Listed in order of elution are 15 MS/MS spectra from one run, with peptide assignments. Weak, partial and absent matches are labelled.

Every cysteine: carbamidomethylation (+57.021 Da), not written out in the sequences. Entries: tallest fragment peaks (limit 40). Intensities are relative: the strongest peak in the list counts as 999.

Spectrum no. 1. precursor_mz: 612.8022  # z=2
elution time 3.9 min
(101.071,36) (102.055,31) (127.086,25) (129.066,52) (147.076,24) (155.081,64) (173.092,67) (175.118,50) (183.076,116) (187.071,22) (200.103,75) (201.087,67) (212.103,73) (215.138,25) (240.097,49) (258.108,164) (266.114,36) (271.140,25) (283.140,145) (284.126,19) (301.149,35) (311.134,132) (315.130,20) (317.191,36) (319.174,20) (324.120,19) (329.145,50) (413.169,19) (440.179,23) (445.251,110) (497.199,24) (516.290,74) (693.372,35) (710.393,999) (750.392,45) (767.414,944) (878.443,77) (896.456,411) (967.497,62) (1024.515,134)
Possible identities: {"EAGAEGPPAGAAAR": "99%"}
Formula: C50H81N17O19; Backbone bonds with an ion: 9 of 13
Matched peaks: 101.071 = int AG-CO, 102.055 = a1, 127.086 = int GP-CO, 129.066 = int AG, 155.081 = int GP, 173.092 = a2, 175.118 = y1, 183.076 = b2-H2O, 187.071 = int EG, 200.103 = int AGA, 201.087 = b2, 240.097 = b3-H2O, 258.108 = b3, 266.114 = int EGP-H2O, 271.140 = int AGAA, 284.126 = int EGP, 301.149 = a4, 311.134 = b4-H2O, 315.130 = int GAEG, 317.191 = y3, 329.145 = b4, 440.179 = b5-H2O, 445.251 = y5, 497.199 = b6-H2O, 516.290 = y6, 693.372 = y8-NH3, 710.393 = y8, 750.392 = y9-NH3, 767.414 = y9, 878.443 = y10-H2O, 896.456 = y10, 967.497 = y11, 1024.515 = y12

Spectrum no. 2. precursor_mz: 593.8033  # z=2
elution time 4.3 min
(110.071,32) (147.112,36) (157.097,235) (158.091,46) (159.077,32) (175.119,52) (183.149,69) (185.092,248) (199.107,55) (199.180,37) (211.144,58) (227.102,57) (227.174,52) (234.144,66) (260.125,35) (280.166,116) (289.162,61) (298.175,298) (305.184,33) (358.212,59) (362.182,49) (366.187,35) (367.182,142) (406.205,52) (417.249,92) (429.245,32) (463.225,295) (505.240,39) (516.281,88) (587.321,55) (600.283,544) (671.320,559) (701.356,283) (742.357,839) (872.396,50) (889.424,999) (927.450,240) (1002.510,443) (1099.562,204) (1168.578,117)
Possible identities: {"SPLFAAHGGSSR": "99%"}
Formula: C51H79N17O16; Backbone bonds with an ion: 9 of 11
Matched peaks: 110.071 = imm H, 157.097 = a2, 158.091 = y1-NH3, 175.119 = y1, 183.149 = int PL-CO, 185.092 = b2, 211.144 = int PL, 280.166 = b3-H2O, 298.175 = b3, 358.212 = int PLF, 406.205 = y4, 429.245 = int PLFA, 463.225 = y5, 516.281 = b5, 587.321 = b6, 600.283 = y6, 671.320 = y7, 742.357 = y8, 872.396 = y9-NH3, 889.424 = y9, 1002.510 = y10, 1099.562 = y11

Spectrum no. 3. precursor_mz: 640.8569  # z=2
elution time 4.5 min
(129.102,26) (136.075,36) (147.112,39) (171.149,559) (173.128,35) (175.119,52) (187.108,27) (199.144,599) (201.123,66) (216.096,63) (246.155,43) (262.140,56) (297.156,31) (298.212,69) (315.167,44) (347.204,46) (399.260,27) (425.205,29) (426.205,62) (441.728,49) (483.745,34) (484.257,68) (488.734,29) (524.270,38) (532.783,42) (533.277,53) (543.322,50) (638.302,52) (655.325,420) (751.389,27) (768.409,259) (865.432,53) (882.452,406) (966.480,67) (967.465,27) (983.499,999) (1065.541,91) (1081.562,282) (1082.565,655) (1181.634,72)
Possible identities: {"VVVTNLNGHTAR": "99%"}
Formula: C54H93N19O17; Backbone bonds with an ion: 10 of 11
Matched peaks: 171.149 = a2, 173.128 = int VT-CO, 175.119 = y1, 199.144 = b2, 201.123 = int VT, 216.096 = int TN, 246.155 = y2, 297.156 = int VTN-H2O, 298.212 = b3, 315.167 = int VTN, 347.204 = y3, 399.260 = b4, 441.728 = y8 2+, 484.257 = y4, 532.783 = y10-H2O 2+, 533.277 = y10-NH3 2+, 638.302 = y6-NH3, 655.325 = y6, 751.389 = y7-NH3, 768.409 = y7, 865.432 = y8-NH3, 882.452 = y8, 966.480 = y9-NH3, 983.499 = y9, 1065.541 = y10-NH3, 1082.565 = y10, 1181.634 = y11

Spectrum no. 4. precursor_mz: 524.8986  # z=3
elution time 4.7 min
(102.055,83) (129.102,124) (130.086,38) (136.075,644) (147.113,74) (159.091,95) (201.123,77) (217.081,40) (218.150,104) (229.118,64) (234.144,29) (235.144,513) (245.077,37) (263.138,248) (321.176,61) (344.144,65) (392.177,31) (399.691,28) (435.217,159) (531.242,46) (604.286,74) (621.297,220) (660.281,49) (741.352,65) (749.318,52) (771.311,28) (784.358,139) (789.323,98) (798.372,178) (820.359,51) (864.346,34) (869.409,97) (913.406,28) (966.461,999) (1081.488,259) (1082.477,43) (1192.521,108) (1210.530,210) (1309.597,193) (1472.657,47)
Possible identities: {"TKGDEEEYWNSSK": "99%"}
Formula: C67H97N17O27; Backbone bonds with an ion: 8 of 12
Matched peaks: 102.055 = imm E, 129.102 = y1-H2O, 130.086 = y1-NH3, 136.075 = imm Y, 147.113 = y1, 159.091 = imm W, 234.144 = y2, 321.176 = y3, 435.217 = y4, 531.242 = b5, 621.297 = y5, 660.281 = b6, 771.311 = b7-H2O, 784.358 = y6, 789.323 = b7, 913.406 = y7

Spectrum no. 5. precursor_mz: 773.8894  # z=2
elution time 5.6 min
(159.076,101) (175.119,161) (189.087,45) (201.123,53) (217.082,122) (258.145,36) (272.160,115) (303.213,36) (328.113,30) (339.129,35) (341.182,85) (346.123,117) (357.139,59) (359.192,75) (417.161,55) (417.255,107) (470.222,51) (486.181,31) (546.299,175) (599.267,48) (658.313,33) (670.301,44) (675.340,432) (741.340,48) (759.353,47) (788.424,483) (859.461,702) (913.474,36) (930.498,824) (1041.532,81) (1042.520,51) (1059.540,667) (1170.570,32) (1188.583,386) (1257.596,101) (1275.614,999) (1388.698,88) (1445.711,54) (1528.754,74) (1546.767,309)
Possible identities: {"TGISEEAAIEENKR": "99%"}
Formula: C63H107N19O26; Backbone bonds with an ion: 13 of 13
Matched peaks: 159.076 = b2, 175.119 = y1, 189.087 = int SE-CO, 201.123 = int IS, 217.082 = int SE, 258.145 = int GIS, 272.160 = b3, 303.213 = y2, 328.113 = int SEE-H2O, 341.182 = b4-H2O, 346.123 = int SEE, 359.192 = b4, 417.161 = int SEEA, 417.255 = y3, 470.222 = b5-H2O, 546.299 = y4, 599.267 = b6-H2O, 658.313 = y5-NH3, 670.301 = b7-H2O, 675.340 = y5, 741.340 = b8-H2O, 759.353 = b8, 788.424 = y6, 859.461 = y7, 913.474 = y8-NH3, 930.498 = y8, 1041.532 = y9-H2O, 1042.520 = y9-NH3, 1059.540 = y9, 1170.570 = y10-H2O, 1188.583 = y10, 1257.596 = y11-H2O, 1275.614 = y11, 1388.698 = y12, 1445.711 = y13, 1546.767 = parent

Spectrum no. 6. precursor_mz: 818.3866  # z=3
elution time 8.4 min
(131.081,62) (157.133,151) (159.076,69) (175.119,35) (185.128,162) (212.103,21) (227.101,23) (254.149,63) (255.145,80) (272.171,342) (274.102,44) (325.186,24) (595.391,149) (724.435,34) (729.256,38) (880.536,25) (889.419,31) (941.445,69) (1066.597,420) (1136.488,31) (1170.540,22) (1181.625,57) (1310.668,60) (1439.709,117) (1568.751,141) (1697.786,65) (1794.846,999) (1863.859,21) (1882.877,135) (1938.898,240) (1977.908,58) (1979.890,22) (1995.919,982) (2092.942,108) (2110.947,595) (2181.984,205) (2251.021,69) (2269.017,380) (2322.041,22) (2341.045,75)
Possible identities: {"LASADGGSPEEEEDGEREPLLPR": "99%"}
Formula: C101H161N29O42; Backbone bonds with an ion: 18 of 22
Matched peaks: 131.081 = int AS-CO, 157.133 = a2, 159.076 = int AS, 175.119 = y1, 185.128 = b2, 227.101 = int PE, 254.149 = b3-H2O, 255.145 = y2-NH3, 272.171 = y2, 274.102 = int SAD, 325.186 = b4-H2O, 595.391 = y5, 724.435 = y6, 729.256 = int PEEEED, 880.536 = y7, 889.419 = y15-NH3 2+, 941.445 = y16 2+, 1066.597 = y9, 1170.540 = y22 2+, 1181.625 = y10, 1310.668 = y11, 1439.709 = y12, 1568.751 = y13, 1697.786 = y14, 1794.846 = y15, 1863.859 = y16-H2O, 1938.898 = y17, 1977.908 = y18-H2O, 1995.919 = y18, 2092.942 = y19-H2O, 2110.947 = y19, 2181.984 = b21, 2251.021 = y21-H2O, 2269.017 = y21, 2322.041 = y22-H2O

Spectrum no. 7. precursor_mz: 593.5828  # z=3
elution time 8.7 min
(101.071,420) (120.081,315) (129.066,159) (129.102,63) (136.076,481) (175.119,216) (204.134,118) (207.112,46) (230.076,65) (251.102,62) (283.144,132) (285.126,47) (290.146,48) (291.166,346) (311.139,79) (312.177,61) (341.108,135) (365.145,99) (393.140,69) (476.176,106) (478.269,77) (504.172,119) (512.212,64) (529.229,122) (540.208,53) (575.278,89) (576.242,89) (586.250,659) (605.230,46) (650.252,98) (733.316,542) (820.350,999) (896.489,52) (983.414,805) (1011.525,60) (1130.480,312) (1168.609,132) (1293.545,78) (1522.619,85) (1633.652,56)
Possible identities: {"GAQGGDYFYSFGGCHR": "99%"}
Formula: C78H103N23O24S; Backbone bonds with an ion: 11 of 15
Matched peaks: 101.071 = a2, 120.081 = imm F, 129.066 = b2, 136.076 = imm Y, 175.119 = y1, 230.076 = int GGD, 251.102 = int YS, 283.144 = int YF-CO, 311.139 = int YF, 312.177 = y2, 393.140 = int GGDY, 529.229 = y4, 586.250 = y5, 733.316 = y6, 820.350 = y7, 983.414 = y8, 1130.480 = y9, 1293.545 = y10, 1522.619 = y13, 1633.652 = y14-NH3

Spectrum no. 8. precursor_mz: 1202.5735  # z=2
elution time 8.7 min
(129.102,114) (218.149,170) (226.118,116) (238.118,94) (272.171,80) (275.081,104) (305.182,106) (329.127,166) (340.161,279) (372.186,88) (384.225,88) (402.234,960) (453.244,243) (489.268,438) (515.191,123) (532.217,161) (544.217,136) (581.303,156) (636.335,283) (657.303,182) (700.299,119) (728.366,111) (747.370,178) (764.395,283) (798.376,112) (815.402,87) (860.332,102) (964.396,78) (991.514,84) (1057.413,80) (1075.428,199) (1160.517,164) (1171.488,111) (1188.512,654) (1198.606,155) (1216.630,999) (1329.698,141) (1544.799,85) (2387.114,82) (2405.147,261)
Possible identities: {"KENCPACSQLPQNIQFSPSAK": "99%"}
Formula: C101H162N30O34S2; Backbone bonds with an ion: 13 of 20
Matched peaks: 129.102 = y1-H2O, 218.149 = y2, 226.118 = int PQ, 275.081 = int NC, 305.182 = y3, 329.127 = int CPA, 340.161 = int PQN, 372.186 = b3, 384.225 = y4-H2O, 402.234 = y4, 453.244 = int LPQN, 489.268 = y5, 515.191 = b4-NH3, 532.217 = b4, 544.217 = int PACSQ, 581.303 = int PQNIQ, 636.335 = y6, 657.303 = int PACSQL, 700.299 = b6, 728.366 = int PQNIQF, 747.370 = y7-NH3, 764.395 = y7, 860.332 = b7, 991.514 = y9, 1057.413 = b9-H2O, 1075.428 = b9, 1160.517 = a10, 1171.488 = b10-NH3, 1188.512 = b10, 1198.606 = y11-H2O, 1216.630 = y11, 1329.698 = y12, 1544.799 = y14

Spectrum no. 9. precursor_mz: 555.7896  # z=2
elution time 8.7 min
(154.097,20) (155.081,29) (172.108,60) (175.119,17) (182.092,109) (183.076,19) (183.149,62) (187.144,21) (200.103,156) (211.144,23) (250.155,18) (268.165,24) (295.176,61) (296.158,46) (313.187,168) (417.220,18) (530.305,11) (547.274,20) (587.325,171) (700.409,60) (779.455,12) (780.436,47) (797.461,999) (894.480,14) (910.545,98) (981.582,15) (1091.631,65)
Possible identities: {"RDLFEQFR": "60%"}
Matched peaks: 175.119 = y1, 547.274 = parent-NH3 2+

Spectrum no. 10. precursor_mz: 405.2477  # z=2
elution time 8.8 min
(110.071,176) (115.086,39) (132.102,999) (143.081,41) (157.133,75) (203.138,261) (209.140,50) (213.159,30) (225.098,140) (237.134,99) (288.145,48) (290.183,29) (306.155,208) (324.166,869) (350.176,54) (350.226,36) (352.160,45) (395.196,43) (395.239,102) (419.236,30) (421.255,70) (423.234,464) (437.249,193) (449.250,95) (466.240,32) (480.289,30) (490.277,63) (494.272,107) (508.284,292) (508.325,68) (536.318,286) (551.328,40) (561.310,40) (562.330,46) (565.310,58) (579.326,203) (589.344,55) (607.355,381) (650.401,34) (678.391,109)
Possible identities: {"HLKDLAL": "80%"}
Matched peaks: 110.071 = imm H, 132.102 = y1, 203.138 = y2, 494.272 = b4, 589.344 = b5-H2O, 607.355 = b5, 650.401 = a6, 678.391 = b6

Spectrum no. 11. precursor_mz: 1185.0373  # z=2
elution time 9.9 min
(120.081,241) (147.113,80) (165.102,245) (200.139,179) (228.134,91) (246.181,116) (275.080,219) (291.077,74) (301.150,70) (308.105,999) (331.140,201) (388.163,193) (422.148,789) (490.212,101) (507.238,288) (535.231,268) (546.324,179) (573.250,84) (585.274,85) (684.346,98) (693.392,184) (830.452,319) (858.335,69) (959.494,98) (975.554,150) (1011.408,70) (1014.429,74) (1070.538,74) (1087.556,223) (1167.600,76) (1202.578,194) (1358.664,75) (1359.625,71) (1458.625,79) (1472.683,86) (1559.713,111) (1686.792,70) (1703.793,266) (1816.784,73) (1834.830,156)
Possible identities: {"FCNIMGSSNGVDQEHFSNVVK": "99%"}
Formula: C100H153N29O34S2; Backbone bonds with an ion: 13 of 20
Matched peaks: 120.081 = imm F, 147.113 = y1, 200.139 = int NI-CO, 228.134 = int NI, 246.181 = y2, 275.080 = int CN, 301.150 = int SNV, 308.105 = b2, 388.163 = int CNI, 422.148 = b3, 507.238 = a4, 535.231 = b4, 546.324 = y5, 693.392 = y6, 830.452 = y7, 959.494 = y8, 1011.408 = b9, 1087.556 = y9, 1202.578 = y10, 1358.664 = y12, 1703.793 = y16, 1834.830 = y17

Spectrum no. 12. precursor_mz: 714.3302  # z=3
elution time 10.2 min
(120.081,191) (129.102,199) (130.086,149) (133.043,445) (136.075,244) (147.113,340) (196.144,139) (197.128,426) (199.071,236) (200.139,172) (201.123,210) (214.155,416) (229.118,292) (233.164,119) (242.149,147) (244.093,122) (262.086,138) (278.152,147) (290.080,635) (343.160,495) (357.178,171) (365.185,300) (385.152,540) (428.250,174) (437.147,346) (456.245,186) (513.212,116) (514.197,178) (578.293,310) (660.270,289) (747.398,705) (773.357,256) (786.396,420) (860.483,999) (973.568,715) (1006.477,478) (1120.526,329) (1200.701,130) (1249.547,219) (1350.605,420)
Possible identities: {"QLCEFLTENGYAHNVSMK": "99%"}
Formula: C92H141N25O30S2; Backbone bonds with an ion: 10 of 17
Matched peaks: 120.081 = imm F, 129.102 = y1-H2O, 130.086 = y1-NH3, 133.043 = imm C(cam), 136.075 = imm Y, 147.113 = y1, 214.155 = a2, 242.149 = b2, 244.093 = int EN, 262.086 = int CE-CO, 278.152 = y2, 290.080 = int CE, 365.185 = y3, 385.152 = b3-NH3, 437.147 = int CEF, 513.212 = b4-H2O, 514.197 = b4-NH3, 578.293 = y5, 773.357 = b6-H2O, 786.396 = y7, 1006.477 = y9, 1120.526 = y10, 1249.547 = y11, 1350.605 = y12

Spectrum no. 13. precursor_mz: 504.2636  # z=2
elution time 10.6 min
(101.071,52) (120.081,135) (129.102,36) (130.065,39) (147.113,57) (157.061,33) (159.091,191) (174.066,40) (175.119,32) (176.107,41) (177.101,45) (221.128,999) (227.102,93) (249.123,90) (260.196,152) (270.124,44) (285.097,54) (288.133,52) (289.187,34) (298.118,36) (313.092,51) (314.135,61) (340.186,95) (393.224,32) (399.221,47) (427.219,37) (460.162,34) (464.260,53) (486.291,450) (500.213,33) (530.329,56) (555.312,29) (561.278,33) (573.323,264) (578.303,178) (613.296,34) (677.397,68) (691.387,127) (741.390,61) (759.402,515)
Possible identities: {"TFWSPELK": "99%"}
Formula: C49H70N10O13; Backbone bonds with an ion: 5 of 7
Matched peaks: 120.081 = imm F, 129.102 = y1-H2O, 147.113 = y1, 159.091 = imm W, 221.128 = a2, 227.102 = int PE, 249.123 = b2, 260.196 = y2, 314.135 = int SPE, 340.186 = int PEL, 427.219 = int SPEL, 486.291 = y4, 500.213 = int WSPE, 555.312 = y5-H2O, 573.323 = y5, 741.390 = y6-H2O, 759.402 = y6

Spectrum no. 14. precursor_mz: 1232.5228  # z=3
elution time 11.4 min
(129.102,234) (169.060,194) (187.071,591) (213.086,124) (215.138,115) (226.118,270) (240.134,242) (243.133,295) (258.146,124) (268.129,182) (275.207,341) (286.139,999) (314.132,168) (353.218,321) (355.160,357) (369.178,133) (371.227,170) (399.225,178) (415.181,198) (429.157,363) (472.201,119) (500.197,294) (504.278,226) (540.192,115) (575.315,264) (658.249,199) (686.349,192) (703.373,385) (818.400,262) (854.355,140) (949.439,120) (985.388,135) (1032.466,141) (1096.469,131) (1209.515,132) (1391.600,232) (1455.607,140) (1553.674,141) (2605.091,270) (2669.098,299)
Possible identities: {"EGVIEPDTDAPQEMGDENAEITEEM[Oxidation]MDQANDKK": "80%", "EGVIEPDTDAPQEM[Oxidation]GDENAEITEEMMDQANDKK": "5%"}
Localization is not certain.
Matched peaks under the best match: 129.102 = y1-H2O, 169.060 = b2-H2O, 187.071 = b2, 213.086 = int PD, 215.138 = int IT, 226.118 = int PQ, 243.133 = int IE, 258.146 = a3, 268.129 = b3-H2O, 275.207 = y2, 286.139 = b3, 314.132 = int PDT, 355.160 = int PQE, 371.227 = a4, 399.225 = b4, 500.197 = int PDTDA, 504.278 = y4, 575.315 = y5, 658.249 = int PQEMGD, 686.349 = y6-NH3, 703.373 = y6, 818.400 = y7, 949.439 = y8, 1096.469 = y9, 1391.600 = y12-CH4SO, 1455.607 = y12, 2605.091 = y23-CH4SO, 2669.098 = y23

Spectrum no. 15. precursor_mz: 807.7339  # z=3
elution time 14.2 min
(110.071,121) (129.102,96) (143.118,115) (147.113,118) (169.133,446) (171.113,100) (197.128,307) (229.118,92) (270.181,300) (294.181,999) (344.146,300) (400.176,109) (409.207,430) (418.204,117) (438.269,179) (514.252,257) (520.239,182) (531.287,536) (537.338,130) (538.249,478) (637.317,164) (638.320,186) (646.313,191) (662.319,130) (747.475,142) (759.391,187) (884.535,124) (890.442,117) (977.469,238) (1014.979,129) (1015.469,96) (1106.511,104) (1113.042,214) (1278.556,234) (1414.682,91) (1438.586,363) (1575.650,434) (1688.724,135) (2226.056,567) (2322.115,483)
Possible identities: {"VPPVLQVLHCGDESMLDIGGER": "99%"}
Formula: C103H169N29O34S2; Backbone bonds with an ion: 15 of 21
Matched peaks: 110.071 = imm H, 143.118 = int IG-CO, 169.133 = a2, 171.113 = int IG, 197.128 = b2, 229.118 = int LD, 294.181 = b3, 418.204 = y4, 438.269 = int PVLQ, 531.287 = y5, 537.338 = int PVLQV, 646.313 = y6, 759.391 = y7, 890.442 = y8, 977.469 = y9, 1014.979 = y18 2+, 1106.511 = y10, 1113.042 = y20 2+, 1278.556 = y12, 1438.586 = y13, 1575.650 = y14, 1688.724 = y15, 2322.115 = y21

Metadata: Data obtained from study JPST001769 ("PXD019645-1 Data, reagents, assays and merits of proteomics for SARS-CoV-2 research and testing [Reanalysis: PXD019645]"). Proteolysis was carried out with trypsin. Data acquired on Orbitrap Fusion Lumos.